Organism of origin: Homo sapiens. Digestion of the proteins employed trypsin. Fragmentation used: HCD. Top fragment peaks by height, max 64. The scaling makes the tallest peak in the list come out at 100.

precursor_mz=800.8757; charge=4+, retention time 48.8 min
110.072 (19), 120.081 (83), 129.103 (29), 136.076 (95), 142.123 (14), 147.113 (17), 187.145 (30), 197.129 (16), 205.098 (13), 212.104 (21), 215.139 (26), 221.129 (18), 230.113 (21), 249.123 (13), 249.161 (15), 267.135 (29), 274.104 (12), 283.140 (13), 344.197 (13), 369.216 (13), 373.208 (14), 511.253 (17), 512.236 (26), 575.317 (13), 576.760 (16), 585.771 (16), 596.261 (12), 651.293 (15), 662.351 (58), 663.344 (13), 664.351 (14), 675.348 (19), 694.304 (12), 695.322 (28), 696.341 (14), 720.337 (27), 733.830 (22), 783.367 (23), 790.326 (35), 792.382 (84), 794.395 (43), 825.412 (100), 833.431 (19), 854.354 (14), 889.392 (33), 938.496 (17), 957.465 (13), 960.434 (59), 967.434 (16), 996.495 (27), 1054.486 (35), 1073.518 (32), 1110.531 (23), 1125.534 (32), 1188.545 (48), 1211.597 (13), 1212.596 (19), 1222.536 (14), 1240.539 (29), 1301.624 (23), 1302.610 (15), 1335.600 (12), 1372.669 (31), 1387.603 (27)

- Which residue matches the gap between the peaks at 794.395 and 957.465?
  The peaks are 163.070 apart, matching tyrosine (Y) with residue mass 163.063.

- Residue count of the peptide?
  29 residues.

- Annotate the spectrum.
  147.11	y1
575.32	y5
662.35	y6
825.41	y7
938.50	y8
1110.53	y10
1211.60	y11
596.26	b5
695.32	b6
794.40	b7
957.47	b8
1188.55	b11
733.83	b13 2+
783.37	b14 2+
129.10	y1-H2O
585.77	b11-H2O 2+
651.29	b12-H2O 2+
274.10	int. TGD
110.07	imm. H
120.08	imm. F
136.08	imm. Y
1212.60	y11 isotope

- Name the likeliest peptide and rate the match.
  1. YHHSAVVYGSSMFVFGGYTGDIYSNSNLK - very strong

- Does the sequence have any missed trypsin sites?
  Count: 0.

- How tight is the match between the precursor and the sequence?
  The deviation from the calculated m/z of 800.8750 is +0.9 ppm.

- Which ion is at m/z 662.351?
  Ion: y6. m/z: 662.351. Corresponds to the last 6 residues (SNSNLK), charge 1+.

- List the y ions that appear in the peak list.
  y1, y5, y6, y7, y8, y10 and y11.